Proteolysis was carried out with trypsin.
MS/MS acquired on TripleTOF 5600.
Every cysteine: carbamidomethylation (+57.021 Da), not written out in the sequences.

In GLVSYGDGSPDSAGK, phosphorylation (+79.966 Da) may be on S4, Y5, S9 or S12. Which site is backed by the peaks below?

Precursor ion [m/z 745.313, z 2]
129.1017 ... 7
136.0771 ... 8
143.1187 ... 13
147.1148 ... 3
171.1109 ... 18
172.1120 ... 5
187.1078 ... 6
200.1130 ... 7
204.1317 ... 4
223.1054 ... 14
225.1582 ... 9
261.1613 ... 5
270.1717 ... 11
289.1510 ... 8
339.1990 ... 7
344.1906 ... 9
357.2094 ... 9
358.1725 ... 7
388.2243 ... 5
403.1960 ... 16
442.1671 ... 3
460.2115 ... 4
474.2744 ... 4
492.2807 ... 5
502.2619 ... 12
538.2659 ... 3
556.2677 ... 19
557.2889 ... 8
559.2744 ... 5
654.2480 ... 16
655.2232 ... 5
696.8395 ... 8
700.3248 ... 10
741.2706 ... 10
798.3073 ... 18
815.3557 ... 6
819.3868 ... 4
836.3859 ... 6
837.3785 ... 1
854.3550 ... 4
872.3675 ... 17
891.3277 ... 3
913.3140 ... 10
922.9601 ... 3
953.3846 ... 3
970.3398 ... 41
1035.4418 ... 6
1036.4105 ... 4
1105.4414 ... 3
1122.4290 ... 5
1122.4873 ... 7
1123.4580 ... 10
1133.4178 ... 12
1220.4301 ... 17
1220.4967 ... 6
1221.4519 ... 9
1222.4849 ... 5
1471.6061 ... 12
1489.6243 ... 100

The modification is on S12: GLVSYGDGSPDS[+79.9663]AGK. Evidence: y4 at 442.1671, y6 at 654.2480 and b9 at 836.3859. Fits S12. Does not fit S9. Placement on S12 fits y6 at 654.2480, y8 at 798.3073 and y10 at 970.3398; placement on Y5 does not. S12, not S4, is consistent with y6 at 654.2480, y8 at 798.3073 and y10 at 970.3398.

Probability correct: 0.99
Peaks accounted for: y1 147.1148; y2 204.1317; y4 442.1671; y6 654.2480; y7 741.2706; y8 798.3073; y9 913.3140; y10 970.3398; y11 1133.4178; y12 1220.4301; b2 171.1109; b4 357.2094; b9 836.3859; y1-H2O 129.1017; y2-NH3 187.1078; y4-H3PO4 344.1906; y6-H3PO4 556.2677; y8-H3PO4 700.3248; y9-H3PO4 815.3557; y10-H3PO4 872.3675; y11-H3PO4 1035.4418; y12-H3PO4 1122.4873; b4-H2O 339.1990; b5-H2O 502.2619; b6-H2O 559.2744; a2 143.1187; immonium Y 136.0771; b2 isotope 172.1120